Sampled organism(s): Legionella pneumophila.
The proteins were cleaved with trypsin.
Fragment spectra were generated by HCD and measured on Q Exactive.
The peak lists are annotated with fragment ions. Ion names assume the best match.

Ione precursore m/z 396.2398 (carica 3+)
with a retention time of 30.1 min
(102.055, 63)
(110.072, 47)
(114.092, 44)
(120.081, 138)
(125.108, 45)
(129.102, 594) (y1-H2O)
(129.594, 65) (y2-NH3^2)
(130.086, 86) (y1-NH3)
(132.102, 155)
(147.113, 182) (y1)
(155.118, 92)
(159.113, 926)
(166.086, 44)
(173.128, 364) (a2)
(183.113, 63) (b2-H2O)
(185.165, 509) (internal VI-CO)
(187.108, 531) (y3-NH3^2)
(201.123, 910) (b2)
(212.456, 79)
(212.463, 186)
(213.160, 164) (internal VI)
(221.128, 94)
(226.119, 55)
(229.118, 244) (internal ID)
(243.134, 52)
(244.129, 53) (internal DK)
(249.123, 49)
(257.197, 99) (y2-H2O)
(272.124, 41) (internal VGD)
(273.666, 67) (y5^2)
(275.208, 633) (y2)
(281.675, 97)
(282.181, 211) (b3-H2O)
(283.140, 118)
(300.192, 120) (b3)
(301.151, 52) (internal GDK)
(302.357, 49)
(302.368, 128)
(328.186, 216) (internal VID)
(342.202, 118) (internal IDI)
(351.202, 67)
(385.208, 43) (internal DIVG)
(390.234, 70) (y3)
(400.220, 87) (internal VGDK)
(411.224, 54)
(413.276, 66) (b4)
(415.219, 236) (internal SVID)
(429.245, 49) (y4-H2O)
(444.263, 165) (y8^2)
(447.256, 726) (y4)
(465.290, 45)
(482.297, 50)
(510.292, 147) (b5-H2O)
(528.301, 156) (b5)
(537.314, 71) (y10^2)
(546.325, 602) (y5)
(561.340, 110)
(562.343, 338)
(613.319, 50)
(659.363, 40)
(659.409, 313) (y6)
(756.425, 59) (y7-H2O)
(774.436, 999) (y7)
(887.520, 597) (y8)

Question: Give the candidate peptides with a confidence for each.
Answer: LSVIDIVGDKK (confidence 0.99)

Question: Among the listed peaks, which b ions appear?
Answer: b2, b3, b4 and b5.